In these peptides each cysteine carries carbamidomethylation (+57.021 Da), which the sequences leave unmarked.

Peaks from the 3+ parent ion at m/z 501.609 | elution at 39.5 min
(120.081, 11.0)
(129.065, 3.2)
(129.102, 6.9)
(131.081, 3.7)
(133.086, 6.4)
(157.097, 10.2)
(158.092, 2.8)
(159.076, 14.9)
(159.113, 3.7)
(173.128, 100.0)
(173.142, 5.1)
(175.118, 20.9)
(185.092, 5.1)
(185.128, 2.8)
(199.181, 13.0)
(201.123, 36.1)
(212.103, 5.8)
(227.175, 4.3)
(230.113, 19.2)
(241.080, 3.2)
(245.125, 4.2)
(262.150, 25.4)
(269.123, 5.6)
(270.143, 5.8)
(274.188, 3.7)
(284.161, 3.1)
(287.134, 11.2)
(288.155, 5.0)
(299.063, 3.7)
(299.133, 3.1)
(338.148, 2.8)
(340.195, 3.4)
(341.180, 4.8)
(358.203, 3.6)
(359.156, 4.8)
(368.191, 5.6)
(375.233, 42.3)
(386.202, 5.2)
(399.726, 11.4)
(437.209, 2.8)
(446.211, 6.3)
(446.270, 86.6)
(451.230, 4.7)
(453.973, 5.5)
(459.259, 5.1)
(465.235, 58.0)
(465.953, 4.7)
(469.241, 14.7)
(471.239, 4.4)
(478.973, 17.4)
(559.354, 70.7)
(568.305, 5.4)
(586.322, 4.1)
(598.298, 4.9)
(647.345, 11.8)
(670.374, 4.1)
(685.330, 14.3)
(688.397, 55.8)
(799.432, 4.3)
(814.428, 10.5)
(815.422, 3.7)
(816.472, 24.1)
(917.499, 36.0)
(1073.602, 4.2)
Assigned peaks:
| m/z | ion |
|---|---|
| 175.118 | y1 +R |
| 262.150 | y2 +S |
| 375.233 | y3 +I |
| 446.270 | y4 +A |
| 559.354 | y5 +L |
| 688.397 | y6 +E |
| 917.499 | y8 +TQ |
| 459.259 | y8²⁺ |
| 201.123 | b2 +SL |
| 288.155 | b3 +S |
| 586.322 | b7 |
| 815.422 | b9 +TQ |
| 158.092 | y1-NH3 |
| 245.125 | y2-NH3 |
| 358.203 | y3-NH3 |
| 799.432 | y7-NH3 |
| 399.726 | y7-H2O²⁺ |
| 270.143 | b3-H2O |
| 341.180 | b4-H2O |
| 469.241 | b6-H2O |
| 568.305 | b7-H2O |
| 173.128 | a2 |
| 129.065 | int AG |
| 129.102 | int GV-CO |
| 131.081 | int SA-CO |
| 157.097 | int GV |
| 159.076 | int SA |
| 185.128 | int LA |
| 212.103 | int TQ-H2O |
| 230.113 | int TQ |
| 287.134 | int SAAG |
| 359.156 | int TQE |
| 386.202 | int GVTQ |
Rank 1: SLSAAGVTQELAISR (0.99)
Modifications: none
Molecular formula: C63H111N19O23
Calculated monoisotopic mass: 1501.8100 Da
Explained intensity: 71%
Protein match: Gamma-aminobutyric acid receptor subunit delta (GABRD, O14764)
Organism: Homo sapiens
Precursor neutral mass: 1501.805 Da
Residues whose order the peaks leave open: S1-L2, A4-V7, T8-Q9

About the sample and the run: The sample was obtained from Homo sapiens. Precursors were fragmented using HCD.